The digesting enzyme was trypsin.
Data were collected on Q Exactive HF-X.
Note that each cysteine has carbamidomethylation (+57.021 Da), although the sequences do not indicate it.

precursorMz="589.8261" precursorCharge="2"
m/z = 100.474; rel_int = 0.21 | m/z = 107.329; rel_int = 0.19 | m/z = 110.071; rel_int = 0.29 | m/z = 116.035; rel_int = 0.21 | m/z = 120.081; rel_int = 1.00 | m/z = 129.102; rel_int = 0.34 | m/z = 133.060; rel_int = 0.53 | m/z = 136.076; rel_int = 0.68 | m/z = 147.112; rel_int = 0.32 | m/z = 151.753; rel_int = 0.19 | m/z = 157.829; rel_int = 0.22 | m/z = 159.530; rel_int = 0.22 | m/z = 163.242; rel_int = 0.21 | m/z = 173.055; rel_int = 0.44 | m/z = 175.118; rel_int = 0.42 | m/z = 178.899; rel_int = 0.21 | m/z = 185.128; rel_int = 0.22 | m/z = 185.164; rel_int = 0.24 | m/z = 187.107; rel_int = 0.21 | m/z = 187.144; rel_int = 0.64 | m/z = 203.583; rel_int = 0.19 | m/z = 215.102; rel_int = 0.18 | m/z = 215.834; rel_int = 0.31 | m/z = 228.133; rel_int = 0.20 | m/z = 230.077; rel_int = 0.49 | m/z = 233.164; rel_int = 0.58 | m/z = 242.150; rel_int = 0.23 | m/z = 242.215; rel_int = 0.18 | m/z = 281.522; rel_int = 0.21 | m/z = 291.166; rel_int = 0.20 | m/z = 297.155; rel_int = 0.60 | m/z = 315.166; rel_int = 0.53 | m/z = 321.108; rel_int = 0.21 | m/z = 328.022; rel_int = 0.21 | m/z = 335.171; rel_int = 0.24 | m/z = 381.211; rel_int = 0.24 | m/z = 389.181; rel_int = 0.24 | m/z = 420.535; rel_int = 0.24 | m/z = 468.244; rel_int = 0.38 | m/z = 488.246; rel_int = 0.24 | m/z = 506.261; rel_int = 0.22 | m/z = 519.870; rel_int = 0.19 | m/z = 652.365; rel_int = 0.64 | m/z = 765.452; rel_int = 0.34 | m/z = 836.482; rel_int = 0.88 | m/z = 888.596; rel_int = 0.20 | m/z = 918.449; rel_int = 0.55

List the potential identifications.
1. GDGLALALSYAK (99%)

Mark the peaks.
| m/z | ion |
|---|---|
| 147.112 | y1 |
| 381.211 | y3 |
| 468.244 | y4 |
| 652.365 | y6 |
| 765.452 | y7 |
| 836.482 | y8 |
| 173.055 | b2 |
| 230.077 | b3 |
| 129.102 | y1-H2O |
| 242.150 | GLA internal |
| 136.076 | Imm-Y |

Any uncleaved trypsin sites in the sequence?
No site was missed.